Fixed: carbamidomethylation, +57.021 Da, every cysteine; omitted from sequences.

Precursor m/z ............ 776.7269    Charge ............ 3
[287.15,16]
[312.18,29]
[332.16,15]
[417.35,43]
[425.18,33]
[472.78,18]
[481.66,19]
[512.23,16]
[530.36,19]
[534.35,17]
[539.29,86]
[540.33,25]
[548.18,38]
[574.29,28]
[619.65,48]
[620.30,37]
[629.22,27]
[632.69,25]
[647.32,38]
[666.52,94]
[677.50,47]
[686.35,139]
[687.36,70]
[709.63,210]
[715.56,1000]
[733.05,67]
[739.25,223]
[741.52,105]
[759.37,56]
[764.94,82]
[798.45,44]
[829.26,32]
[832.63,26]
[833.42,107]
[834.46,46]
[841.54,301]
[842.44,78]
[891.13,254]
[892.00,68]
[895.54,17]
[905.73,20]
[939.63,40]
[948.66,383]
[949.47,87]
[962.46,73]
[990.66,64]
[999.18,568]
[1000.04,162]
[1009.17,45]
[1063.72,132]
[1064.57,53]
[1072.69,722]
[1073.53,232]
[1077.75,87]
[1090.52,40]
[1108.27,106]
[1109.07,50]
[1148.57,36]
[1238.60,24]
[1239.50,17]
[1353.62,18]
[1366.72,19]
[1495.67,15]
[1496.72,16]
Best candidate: LAFTDVSIKN[Deamidated]FEEFFNLHR (confidence 0.98)
Chemical formula: C109H158N26O31 | Matched intensity: 76% | From protein: Interferon-induced GTP-binding protein Mx1 (MX1, P20591) | Position in protein: 482-500 | Observed mass: 2327.159 Da | Residues whose order the peaks leave open: S7-I8, F11-E12
What each peak is:
[287.15,16] <n/a>
[312.18,29] <y2+>
[332.16,15] <b3+>
[417.35,43] <y6++>
[425.18,33] <y3+>
[472.78,18] <n/a>
[481.66,19] <n/a>
[512.23,16] <n/a>
[530.36,19] <n/a>
[534.35,17] <n/a>
[539.29,86] <y4+>
[540.33,25] <y4+ 13C>
[548.18,38] <b5+>
[574.29,28] <n/a>
[619.65,48] <n/a>
[620.30,37] <n/a>
[629.22,27] <b6-H2O+>
[632.69,25] <y15+++>
[647.32,38] <b6+>
[666.52,94] <y16+++>
[677.50,47] <y10++>
[686.35,139] <y5+>
[687.36,70] <y5+ 13C>
[709.63,210] <n/a>
[715.56,1000] <y17+++>
[733.05,67] <n/a>
[739.25,223] <y18+++ or b13-H2O++>
[741.52,105] <y11++>
[759.37,56] <n/a>
[764.94,82] <n/a>
[798.45,44] <n/a>
[829.26,32] <n/a>
[832.63,26] <n/a>
[833.42,107] <y6+>
[834.46,46] <y6+ 13C>
[841.54,301] <y13++>
[842.44,78] <n/a>
[891.13,254] <y14++>
[892.00,68] <n/a>
[895.54,17] <n/a>
[905.73,20] <n/a>
[939.63,40] <y15-H2O++>
[948.66,383] <y15++>
[949.47,87] <n/a>
[962.46,73] <y7+>
[990.66,64] <n/a>
[999.18,568] <y16++>
[1000.04,162] <n/a>
[1009.17,45] <b17++>
[1063.72,132] <y17-H2O++>
[1064.57,53] <n/a>
[1072.69,722] <y17++>
[1073.53,232] <n/a>
[1077.75,87] <b18++>
[1090.52,40] <b10+>
[1108.27,106] <y18++>
[1109.07,50] <n/a>
[1148.57,36] <n/a>
[1238.60,24] <y9+>
[1239.50,17] <y9+ 13C>
[1353.62,18] <y10+>
[1366.72,19] <b12+>
[1495.67,15] <b13+>
[1496.72,16] <b13+ 13C>

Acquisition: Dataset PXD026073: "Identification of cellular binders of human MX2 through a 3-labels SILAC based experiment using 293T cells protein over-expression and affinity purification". Sample origin: Homo sapiens. SILAC-labelled 293T cells transfected with tagged constructs; streptavidin affinity purification; pooled samples on SDS-PAGE, in-gel trypsin digestion; nanoLC C18 reversed phase, Orbitrap Velos Pro, data-dependent Top20 CID. Sample details: strain: 293T; material: cell lysate; extract: streptavidin affinity purification. The sample was digested using trypsin. Instrument used: LTQ Orbitrap Velos. The fragment scans are low resolution (about ±0.5 m/z).